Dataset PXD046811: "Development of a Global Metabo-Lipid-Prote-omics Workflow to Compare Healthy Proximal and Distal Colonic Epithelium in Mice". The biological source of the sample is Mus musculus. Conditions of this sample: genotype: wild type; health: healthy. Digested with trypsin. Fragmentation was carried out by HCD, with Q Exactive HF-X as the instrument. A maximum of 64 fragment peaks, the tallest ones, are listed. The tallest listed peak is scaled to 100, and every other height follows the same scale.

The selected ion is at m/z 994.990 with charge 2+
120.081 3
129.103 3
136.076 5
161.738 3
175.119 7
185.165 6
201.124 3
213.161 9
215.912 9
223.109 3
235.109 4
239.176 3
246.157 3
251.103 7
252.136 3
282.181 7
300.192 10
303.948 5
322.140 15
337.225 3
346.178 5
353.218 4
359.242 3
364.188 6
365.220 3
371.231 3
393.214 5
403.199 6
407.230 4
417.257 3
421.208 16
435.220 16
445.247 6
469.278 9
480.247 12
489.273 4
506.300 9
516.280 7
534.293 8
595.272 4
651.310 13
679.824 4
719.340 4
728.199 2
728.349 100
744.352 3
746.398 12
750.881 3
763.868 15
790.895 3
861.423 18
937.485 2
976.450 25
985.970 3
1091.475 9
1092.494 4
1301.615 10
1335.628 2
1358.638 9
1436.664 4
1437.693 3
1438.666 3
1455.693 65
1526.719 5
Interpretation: VLSYAPGPLDN[Deamidated]DMQQLAR
Assignment confidence: near certain, 99%
Other candidates: nothing close
Modifications: deamidation on N11 | Calculated monoisotopic mass: 1987.9673 Da | Share of listed intensity explained: 78% | Protein: Sepiapterin reductase (Spr, Q64105) | Position in protein: 194-211 | Neutral mass: 1987.965 Da
Fragment annotation:
728.35	y13^2+
1455.69	y13
976.45	y8
861.42	y7
763.87	y14^2+
322.14	internal SYA
651.31	y11^2+
746.40	y6
480.25	internal PGPLD
300.19	b3
1301.62	y11
506.30	a5
213.16	b2
1358.64	y12
1091.48	y9
534.29	b5
175.12	y1
251.10	internal SY
516.28	b5-18
282.18	b3-18
185.17	a2
364.19	internal LSY
445.25	b4-18
136.08	imm(Y)
1526.72	y14
346.18	internal LSY-18
595.27	internal PGPLDN[Deamidated]
235.11	internal YA
679.82	y12^2+
719.34	y13-18^2+
359.24	y3
223.11	internal SY-28
201.12	internal LS
1437.69	y13-18
365.22	internal PGPL
246.16	y2
1438.67	y13-17
252.14	internal PGP